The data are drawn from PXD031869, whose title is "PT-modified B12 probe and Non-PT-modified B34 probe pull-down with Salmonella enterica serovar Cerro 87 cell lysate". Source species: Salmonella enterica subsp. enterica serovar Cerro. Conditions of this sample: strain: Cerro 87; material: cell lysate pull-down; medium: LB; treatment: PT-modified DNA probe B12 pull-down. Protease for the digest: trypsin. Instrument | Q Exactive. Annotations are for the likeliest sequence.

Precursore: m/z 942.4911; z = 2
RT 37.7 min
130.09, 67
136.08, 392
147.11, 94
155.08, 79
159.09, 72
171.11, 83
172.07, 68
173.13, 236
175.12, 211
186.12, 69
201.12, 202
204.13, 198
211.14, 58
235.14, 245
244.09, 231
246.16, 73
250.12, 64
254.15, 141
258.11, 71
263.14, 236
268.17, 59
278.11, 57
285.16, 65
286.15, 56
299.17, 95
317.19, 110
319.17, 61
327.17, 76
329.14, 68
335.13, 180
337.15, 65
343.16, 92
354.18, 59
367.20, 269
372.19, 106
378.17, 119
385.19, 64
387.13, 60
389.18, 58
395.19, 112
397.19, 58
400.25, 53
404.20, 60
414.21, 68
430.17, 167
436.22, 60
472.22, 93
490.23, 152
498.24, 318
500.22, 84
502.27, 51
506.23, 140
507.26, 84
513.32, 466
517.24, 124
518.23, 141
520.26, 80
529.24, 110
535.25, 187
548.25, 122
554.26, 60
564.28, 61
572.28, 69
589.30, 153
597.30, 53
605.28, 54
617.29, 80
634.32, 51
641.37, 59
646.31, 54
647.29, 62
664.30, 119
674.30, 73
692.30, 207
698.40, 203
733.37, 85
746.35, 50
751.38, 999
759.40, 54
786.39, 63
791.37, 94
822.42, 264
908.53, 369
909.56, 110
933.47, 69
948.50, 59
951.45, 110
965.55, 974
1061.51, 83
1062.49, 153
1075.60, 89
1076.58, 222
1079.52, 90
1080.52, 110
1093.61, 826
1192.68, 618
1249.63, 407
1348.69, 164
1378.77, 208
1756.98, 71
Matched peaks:
y_1 +R 175.12
y_2 +A 246.16
y_3 +A 317.19
y_5 +PV 513.32
y_6 +Q 641.37
y_7 +G 698.40
y_9 +PL 908.53
y_10 +G 965.55
y_11 +Q 1093.61
y_12 +V 1192.68
y_13 +W 1378.77
b_2 +YV 263.14
b_3 +D 378.17
b_4 +Q 506.23
b_5 +W 692.30
b_6 +V 791.37
y_11-17 1076.58
a_2 235.14
GPL internal 268.17
VQG internal 285.16
LGQ internal 299.17
VDQ internal 343.16
QWV internal 414.21
DQW internal 430.17
Y immonium 136.08
W immonium 159.09
Peptide candidates:
- YVDQWVQGPLGQPVAAR: secure, 99%
PTMs: none
Formula: C86H130N24O24
Calculated mass: 1882.9690 Da
Precursor mass error: -0.7 ppm
Intensity explained: 42%
Order not shown by the fragments: Y1-V2, P9-L10, P13-V14
Likely co-fragmented peptide: SLGNYVGIQEAPGVMYGK (2+), giving y_1 147.11, b_2 201.12, y_2 204.13, y_3 367.20, b_4 372.19, y_4 498.24, b_5 535.25, y_5 597.30, b_6 634.32, y_7 751.38, y_8 822.42, y_10 1079.52, y_12 1249.63, y_13 1348.69